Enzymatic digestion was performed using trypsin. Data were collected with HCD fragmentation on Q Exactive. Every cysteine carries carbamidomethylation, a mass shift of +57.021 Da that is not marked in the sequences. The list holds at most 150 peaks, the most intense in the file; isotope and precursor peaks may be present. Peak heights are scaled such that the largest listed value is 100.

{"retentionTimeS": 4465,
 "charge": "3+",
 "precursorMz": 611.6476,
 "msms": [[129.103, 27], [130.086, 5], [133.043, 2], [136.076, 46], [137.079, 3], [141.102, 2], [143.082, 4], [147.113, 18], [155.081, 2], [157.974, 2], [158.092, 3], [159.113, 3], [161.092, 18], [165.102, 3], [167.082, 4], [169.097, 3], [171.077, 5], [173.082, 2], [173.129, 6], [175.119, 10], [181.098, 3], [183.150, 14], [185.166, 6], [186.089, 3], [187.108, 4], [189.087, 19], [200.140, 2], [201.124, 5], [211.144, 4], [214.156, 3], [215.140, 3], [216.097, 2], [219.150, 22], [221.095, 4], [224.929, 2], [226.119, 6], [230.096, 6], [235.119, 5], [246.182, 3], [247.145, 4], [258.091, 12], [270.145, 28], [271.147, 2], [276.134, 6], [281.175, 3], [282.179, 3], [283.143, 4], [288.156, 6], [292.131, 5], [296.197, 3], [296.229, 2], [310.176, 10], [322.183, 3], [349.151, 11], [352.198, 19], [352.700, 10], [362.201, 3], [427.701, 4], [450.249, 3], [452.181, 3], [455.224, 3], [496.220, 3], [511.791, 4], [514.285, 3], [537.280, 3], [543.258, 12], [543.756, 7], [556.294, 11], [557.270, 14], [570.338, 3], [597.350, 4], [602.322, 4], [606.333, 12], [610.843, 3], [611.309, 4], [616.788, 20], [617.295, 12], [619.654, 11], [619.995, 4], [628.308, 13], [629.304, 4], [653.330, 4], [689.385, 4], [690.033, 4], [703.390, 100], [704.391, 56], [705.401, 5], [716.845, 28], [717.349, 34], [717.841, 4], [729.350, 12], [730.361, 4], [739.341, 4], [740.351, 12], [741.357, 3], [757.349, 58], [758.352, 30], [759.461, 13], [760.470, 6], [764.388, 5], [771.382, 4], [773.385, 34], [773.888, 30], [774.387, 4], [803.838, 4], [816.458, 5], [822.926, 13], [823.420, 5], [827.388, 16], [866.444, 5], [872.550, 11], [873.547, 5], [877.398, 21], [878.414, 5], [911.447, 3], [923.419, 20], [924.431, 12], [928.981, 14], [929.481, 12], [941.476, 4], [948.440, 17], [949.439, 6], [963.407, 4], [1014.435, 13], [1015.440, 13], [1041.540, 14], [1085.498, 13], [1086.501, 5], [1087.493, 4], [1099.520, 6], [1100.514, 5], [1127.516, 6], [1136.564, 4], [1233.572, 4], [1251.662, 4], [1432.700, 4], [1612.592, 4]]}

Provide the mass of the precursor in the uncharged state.
Neutral mass: 1831.921 Da; formula: (m/z − 1.00728) × 3.

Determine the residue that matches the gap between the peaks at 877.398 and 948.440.
Gap 71.042: alanine (A), residue mass 71.037.

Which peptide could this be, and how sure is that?
TSVISLFHAHEEATYK, very strong, 99%

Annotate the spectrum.
y1-H2O = 129.10 | y1-NH3 = 130.09 | immonium Y = 136.08 | immonium Y M+1 = 137.08 | y1 = 147.11 | a2 = 161.09 | b2-H2O = 171.08 | b2 = 189.09 | b3-H2O = 270.15 | b3-H2O M+1 = 271.15 | b3 = 288.16 | y2 = 310.18 | y9^2+ = 543.26 | y9^2+ M+1 = 543.76 | y10^2+ = 616.79 | y10^2+ M+1 = 617.30 | y12^2+ = 716.85 | y12^2+ M+1 = 717.35 | y6 = 740.35 | y6 M+1 = 741.36 | y13-H2O^2+ = 764.39 | y13^2+ = 773.39 | y13^2+ M+1 = 773.89 | y13^2+ M+2 = 774.39 | y14^2+ = 822.93 | y14^2+ M+1 = 823.42 | y15^2+ = 866.44 | y7 = 877.40 | y8 = 948.44 | y8 M+1 = 949.44 | y9 = 1085.50 | y9 M+1 = 1086.50 | y12 = 1432.70
Likely co-fragmented peptide: VFQPLPHENKPLTLSSYQTNK (4+, m/z 611.08): b2 = 247.15 | y3 = 362.20 | y5 = 653.33 | y7 = 827.39 | y11 = 1251.66